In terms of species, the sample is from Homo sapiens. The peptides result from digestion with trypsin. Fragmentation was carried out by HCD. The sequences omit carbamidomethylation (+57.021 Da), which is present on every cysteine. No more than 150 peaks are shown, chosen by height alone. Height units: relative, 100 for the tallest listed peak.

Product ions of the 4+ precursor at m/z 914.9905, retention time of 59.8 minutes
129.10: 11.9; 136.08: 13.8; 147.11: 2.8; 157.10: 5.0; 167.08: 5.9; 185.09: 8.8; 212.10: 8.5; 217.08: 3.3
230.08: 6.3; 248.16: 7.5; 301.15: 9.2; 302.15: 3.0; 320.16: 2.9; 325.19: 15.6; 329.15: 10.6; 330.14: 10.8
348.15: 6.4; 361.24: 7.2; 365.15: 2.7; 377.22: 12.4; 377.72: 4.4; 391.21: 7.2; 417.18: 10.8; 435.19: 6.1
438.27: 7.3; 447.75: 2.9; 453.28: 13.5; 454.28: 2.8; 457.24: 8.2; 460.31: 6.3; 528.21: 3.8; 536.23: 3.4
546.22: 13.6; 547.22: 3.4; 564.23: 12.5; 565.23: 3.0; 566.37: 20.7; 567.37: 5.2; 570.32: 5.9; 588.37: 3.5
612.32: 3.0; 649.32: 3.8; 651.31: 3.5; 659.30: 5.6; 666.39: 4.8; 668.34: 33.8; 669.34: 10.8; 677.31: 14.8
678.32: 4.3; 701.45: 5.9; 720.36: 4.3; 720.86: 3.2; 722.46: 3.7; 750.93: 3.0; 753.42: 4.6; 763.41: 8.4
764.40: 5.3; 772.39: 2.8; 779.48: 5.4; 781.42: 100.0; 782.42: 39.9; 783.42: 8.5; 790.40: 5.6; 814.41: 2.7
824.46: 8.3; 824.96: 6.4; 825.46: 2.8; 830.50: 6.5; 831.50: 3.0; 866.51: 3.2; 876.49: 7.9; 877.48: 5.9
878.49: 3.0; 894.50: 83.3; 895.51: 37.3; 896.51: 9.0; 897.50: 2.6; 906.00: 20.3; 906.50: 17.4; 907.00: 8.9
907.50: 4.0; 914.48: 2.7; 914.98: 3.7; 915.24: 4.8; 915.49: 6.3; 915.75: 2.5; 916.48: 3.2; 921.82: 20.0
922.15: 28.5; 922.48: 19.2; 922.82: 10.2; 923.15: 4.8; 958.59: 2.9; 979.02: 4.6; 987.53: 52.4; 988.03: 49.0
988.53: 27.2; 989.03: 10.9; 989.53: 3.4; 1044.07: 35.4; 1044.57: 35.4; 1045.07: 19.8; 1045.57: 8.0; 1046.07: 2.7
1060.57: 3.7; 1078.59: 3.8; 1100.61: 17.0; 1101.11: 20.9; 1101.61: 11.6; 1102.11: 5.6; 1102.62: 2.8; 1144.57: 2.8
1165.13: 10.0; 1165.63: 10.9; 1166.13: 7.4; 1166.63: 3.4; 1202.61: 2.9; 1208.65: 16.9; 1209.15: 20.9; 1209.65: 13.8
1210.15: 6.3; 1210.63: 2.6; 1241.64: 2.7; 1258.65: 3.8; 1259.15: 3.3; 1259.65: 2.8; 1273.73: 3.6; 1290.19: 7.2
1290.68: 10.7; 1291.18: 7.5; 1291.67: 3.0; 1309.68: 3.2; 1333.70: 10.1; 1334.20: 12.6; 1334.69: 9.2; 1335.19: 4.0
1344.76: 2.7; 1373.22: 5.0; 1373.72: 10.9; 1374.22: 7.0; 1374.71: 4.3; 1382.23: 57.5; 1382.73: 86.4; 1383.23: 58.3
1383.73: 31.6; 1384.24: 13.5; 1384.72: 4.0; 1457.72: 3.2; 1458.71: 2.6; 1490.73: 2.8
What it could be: {"N[Deamidated]GGVKPNIIPSYSELIYYFRAPSMKELQVLTK": "99%"}
Formula: C169H266N40O48S | Mass error: +0.1 ppm | Backbone bonds with an ion: 26 of 31 | Source protein: Xaa-Arg dipeptidase (PM20D2, Q8IYS1) | Measured neutral mass: 3655.933 Da | Order not fixed by the main ion series: N1-G3, P6-N7, P22-M24
Interpreted peaks: 147.11: y1+, 248.16: y2+, 361.24: y3+, 460.31: y4+, 588.37: y5+, 701.45: y6+, 830.50: y7+, 958.59: y8+, 1273.73: y11+, 1344.76: y12+, 750.93: y13++, 824.46: y14++, 906.00: y15++, 987.53: y16++, 1044.07: y17++, 1100.61: y18++, 1165.13: y19++, 1208.65: y20++, 1290.19: y21++, 1333.70: y22++, 1382.23: y23++, 921.82: y23+++, 230.08: b3+, 329.15: b4+, 457.24: b5+, 668.34: b7+, 781.42: b8+, 391.21: b8++, 894.50: b9+, 447.75: b9++, 1078.59: b11+, 1241.64: b12+, 1457.72: b14+, 129.10: y1-H2O+, 979.02: y16-NH3++, 1373.22: y23-H2O++, 1373.72: y23-NH3++, 651.31: b7-NH3+, 763.41: b8-H2O+, 876.49: b9-H2O+, 877.48: b9-NH3+, 1060.57: b11-H2O+, 612.32: b12-H2O++, 720.36: b14-H2O++, 301.15: a4+, 753.42: a8+, 866.51: a9+, 914.98: p++++, 157.10: internal GV, 167.08: internal PS-H2O, 185.09: internal PS, 212.10: internal PN, 217.08: internal SE, 325.19: internal PNI, 348.15: internal PSY, 435.19: internal PSYS, 438.27: internal PNII, 453.28: internal KPNI, 564.23: internal PSYSE, 677.31: internal PSYSEL, 136.08: imm(Y), 454.28: internal KPNI isotope, 565.23: internal PSYSE isotope, 669.34: b7+ isotope, 678.32: internal PSYSEL isotope, 720.86: b14-H2O++ isotope, 782.42: b8+ isotope, 783.42: b8+ 2nd isotope, 824.96: y14++ isotope, 825.46: y14++ 2nd isotope, 831.50: y7+ isotope, 878.49: b9-NH3+ isotope, 895.51: b9+ isotope, 896.51: b9+ 2nd isotope, 906.50: y15++ isotope, 907.00: y15++ 2nd isotope, 907.50: y15++ 3rd isotope, 922.15: y23+++ isotope, 922.48: y23+++ 2nd isotope, 922.82: y23+++ 3rd isotope, 988.03: y16++ isotope, 988.53: y16++ 2nd isotope, 989.03: y16++ 3rd isotope, 1044.57: y17++ isotope, 1045.07: y17++ 2nd isotope, 1045.57: y17++ 3rd isotope, 1101.11: y18++ isotope, 1101.61: y18++ 2nd isotope, 1102.11: y18++ 3rd isotope, 1165.63: y19++ isotope, 1166.13: y19++ 2nd isotope, 1166.63: y19++ 3rd isotope, 1209.15: y20++ isotope, 1209.65: y20++ 2nd isotope, 1210.15: y20++ 3rd isotope, 1290.68: y21++ isotope, 1291.18: y21++ 2nd isotope, 1291.67: y21++ 3rd isotope, 1334.20: y22++ isotope, 1334.69: y22++ 2nd isotope, 1335.19: y22++ 3rd isotope, 1374.22: y23-NH3++ isotope, 1374.71: y23-NH3++ 2nd isotope, 1382.73: y23++ isotope, 1383.23: y23++ 2nd isotope, 1383.73: y23++ 3rd isotope, 1458.71: b14+ isotope